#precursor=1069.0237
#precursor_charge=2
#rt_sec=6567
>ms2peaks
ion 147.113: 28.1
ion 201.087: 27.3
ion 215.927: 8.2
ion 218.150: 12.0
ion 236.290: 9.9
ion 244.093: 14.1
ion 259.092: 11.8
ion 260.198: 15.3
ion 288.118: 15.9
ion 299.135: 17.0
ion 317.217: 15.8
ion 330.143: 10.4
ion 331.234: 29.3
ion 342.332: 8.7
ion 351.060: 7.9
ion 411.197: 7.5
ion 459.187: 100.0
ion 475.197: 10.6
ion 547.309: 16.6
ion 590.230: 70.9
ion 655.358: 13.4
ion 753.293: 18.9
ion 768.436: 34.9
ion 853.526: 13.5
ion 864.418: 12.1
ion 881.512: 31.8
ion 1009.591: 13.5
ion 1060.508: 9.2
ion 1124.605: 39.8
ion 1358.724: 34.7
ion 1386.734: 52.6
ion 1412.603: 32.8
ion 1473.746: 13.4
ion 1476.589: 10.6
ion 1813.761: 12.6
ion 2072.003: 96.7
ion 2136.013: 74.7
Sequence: RAEVQALLQDYVSTQSAEE (good, 90%)
Modifications: none | Elemental formula: C90H145N25O35 | Theoretical neutral mass: 2136.0335 Da | Precursor error: -0.3 ppm | Share of listed intensity explained: 26% | Bond coverage: 7 of 18 | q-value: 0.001 | Order not shown by the fragments: R1-A6, Y11-V12, T14-E19
Ions assigned:
y2-H2O 259.092
SAE internal 288.118
b6 655.358
b7 768.436
a8 853.526
b8 881.512
b9 1009.591
parent-NH3^2+ 1060.508
b10 1124.605
b12 1386.734
b13 1473.746

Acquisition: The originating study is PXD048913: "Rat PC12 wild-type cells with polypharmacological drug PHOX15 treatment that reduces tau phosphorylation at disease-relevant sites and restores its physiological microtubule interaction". The sample originates from Rattus norvegicus. Cleavage enzyme: trypsin. For these measurements the instrument was Q Exactive.